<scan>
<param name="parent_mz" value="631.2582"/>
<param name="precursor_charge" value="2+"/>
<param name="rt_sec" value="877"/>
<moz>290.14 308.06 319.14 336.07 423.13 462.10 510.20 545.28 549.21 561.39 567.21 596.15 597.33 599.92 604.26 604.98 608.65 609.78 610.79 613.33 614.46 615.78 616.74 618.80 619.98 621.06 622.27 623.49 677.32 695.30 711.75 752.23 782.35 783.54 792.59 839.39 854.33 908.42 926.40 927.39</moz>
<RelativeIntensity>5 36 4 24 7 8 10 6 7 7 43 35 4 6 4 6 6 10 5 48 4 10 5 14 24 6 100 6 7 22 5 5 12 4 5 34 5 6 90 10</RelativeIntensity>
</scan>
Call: [Carbamidomethyl]-DYSGSQGGYDR
Conf.: 65%
Alternatives: D[Carbamidomethyl]YSGSQGGYDR 25%
Protein: RNA-binding protein 3 (Rbm3, Q925G0)
Identified fragments for the first candidate: y2 at 290.14, y4 at 510.20, y5 at 567.21, y7 at 782.35, y8 at 839.39, y9 at 926.40, y10++ at 545.28, b2 at 336.07, b3 at 423.13, b7 at 752.23, y9-H2O at 908.42, b2-NH3 at 319.14, b4-H2O at 462.10, a2 at 308.06, y6 or b6 at 695.30, parent-H2O++ at 622.27, y7 M+1 at 783.54, y9 M+1 at 927.39

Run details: The sample was sourced from Rattus norvegicus. Conditions of this sample: strain: A10 (ATCC CRL-1476); material: aortic vascular smooth muscle cells; medium: high glucose DMEM with 10% fetal bovine serum; treatment: rabbit serum control pull-down; extract: immunoprecipitate eluate. The protease used was trypsin. Which instrument and fragmentation? LTQ Orbitrap Elite and CID. The fragment scans are low resolution (about ±0.5 m/z).